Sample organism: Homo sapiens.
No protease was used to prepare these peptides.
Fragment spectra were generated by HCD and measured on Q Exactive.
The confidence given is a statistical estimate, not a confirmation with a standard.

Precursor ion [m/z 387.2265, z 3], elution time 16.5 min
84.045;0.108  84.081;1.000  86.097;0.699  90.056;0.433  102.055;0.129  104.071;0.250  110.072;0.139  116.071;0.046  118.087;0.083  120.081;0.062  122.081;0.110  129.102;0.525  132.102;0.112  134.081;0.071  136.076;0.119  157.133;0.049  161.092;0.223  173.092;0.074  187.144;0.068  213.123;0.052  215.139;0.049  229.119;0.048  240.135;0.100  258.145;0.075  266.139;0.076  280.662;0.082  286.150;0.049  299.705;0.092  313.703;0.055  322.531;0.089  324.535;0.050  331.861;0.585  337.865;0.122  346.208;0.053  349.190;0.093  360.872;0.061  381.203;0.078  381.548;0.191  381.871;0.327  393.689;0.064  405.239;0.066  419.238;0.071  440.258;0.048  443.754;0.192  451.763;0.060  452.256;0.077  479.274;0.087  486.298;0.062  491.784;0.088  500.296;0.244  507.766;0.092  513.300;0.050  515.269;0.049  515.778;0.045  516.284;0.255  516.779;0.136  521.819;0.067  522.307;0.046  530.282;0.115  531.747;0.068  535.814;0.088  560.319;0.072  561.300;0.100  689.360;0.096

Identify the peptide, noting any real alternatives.
KEKAKETALAA 99%

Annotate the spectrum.
y1 = 90.056; y2 = 161.092; b2 = 258.145; b8^2+ = 443.754; b9^2+ = 500.296; b10^2+ = 535.814; b2-H2O = 240.135; b9-NH3^2+ = 491.784; prec-NH3^3+ = 381.548; immonium E-H2O = 84.045; immonium K-NH3 = 84.081; immonium L/I = 86.097; immonium E = 102.055

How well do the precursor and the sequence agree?
Theoretical m/z = 387.2276, thus error = -2.7 ppm.